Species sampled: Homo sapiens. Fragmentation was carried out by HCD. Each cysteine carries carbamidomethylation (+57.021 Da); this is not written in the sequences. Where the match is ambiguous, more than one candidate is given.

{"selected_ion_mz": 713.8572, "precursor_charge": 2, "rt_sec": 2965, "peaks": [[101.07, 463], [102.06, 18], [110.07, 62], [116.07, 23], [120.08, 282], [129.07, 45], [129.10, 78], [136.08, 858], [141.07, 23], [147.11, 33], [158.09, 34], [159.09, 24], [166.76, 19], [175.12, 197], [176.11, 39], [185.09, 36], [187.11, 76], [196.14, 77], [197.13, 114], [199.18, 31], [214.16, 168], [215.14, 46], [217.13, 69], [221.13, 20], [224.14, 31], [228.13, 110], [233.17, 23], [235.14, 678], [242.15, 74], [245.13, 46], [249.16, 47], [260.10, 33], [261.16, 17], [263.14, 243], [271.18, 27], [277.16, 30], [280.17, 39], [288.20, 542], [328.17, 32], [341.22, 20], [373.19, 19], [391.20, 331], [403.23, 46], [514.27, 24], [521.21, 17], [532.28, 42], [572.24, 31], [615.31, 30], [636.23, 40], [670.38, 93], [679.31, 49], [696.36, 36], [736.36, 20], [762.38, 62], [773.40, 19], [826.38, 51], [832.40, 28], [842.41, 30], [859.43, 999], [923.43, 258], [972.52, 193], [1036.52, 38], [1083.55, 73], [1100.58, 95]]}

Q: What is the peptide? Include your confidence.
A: YVQLPFM[Oxidation]EDLR - 99%

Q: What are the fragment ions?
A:
imm. Q: 101.07
imm. E: 102.06
imm. F: 120.08
imm. Y: 136.08
y1-NH3: 158.09
y1: 175.12
internal QL-CO: 214.16
internal VQ: 228.13
a2: 235.14
internal QL: 242.15
b2-H2O: 245.13
b2: 263.14
y2-NH3: 271.18
y2: 288.20
internal VQL: 341.22
b3-H2O: 373.19
b3: 391.20
y3: 403.23
y4-H2O: 514.27
y4: 532.28
y5-CH4SO: 615.31
internal PFM[Oxidation]ED: 636.23
y5: 679.31
y6-CH4SO: 762.38
y6: 826.38
y7-CH4SO: 859.43
y7: 923.43
y8-CH4SO: 972.52
y8: 1036.52
y9-CH4SO: 1100.58

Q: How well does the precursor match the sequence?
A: m/z calculated: 713.8554. Resulting error: +2.5 ppm.